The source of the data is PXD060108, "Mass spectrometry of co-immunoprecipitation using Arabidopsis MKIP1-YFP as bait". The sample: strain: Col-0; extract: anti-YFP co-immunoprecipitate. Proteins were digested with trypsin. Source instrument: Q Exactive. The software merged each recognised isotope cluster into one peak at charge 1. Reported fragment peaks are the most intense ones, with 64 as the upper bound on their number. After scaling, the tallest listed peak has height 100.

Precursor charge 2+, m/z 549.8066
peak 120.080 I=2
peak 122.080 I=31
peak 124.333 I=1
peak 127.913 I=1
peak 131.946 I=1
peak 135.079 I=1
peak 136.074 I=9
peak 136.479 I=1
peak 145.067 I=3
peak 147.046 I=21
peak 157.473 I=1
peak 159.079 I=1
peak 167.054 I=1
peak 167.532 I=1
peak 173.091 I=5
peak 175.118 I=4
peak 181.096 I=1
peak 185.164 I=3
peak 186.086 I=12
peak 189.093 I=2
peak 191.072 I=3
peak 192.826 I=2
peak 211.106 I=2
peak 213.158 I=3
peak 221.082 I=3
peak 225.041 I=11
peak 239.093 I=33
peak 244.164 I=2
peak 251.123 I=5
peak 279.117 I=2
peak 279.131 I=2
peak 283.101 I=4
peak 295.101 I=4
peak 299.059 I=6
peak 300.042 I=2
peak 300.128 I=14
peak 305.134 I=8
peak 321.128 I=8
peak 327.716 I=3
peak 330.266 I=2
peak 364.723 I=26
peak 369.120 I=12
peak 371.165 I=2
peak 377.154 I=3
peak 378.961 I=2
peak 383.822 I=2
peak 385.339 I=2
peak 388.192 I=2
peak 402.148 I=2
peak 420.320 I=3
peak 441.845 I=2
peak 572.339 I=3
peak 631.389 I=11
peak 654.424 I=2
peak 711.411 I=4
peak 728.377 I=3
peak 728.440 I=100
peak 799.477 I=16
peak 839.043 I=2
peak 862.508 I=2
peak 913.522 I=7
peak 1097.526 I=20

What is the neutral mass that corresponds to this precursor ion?
In daltons, 1097.599, from (m/z − 1.00728) × 2.

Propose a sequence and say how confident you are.
ANNAPPFLVR 99%

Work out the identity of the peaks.
120.080,Imm-F
175.118,y1
185.164,internal LV-CO
186.086,b2
213.158,internal LV
283.101,b3-NH3
300.128,b3
364.723,y6^2
371.165,b4
631.389,y5
711.411,y6-NH3
728.440,y6
799.477,y7
913.522,y8

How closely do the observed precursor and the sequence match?
The calculated m/z comes out at 549.8064, for an error of +0.4 ppm.

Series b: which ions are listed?
b2, b3 and b4.

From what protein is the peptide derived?
Myosin-17 (XI-K, F4K5J1), residues 1335 to 1344; the same sequence is also encoded elsewhere (other genes: 4).

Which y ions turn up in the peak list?
y1, y5, y6, y7 and y8.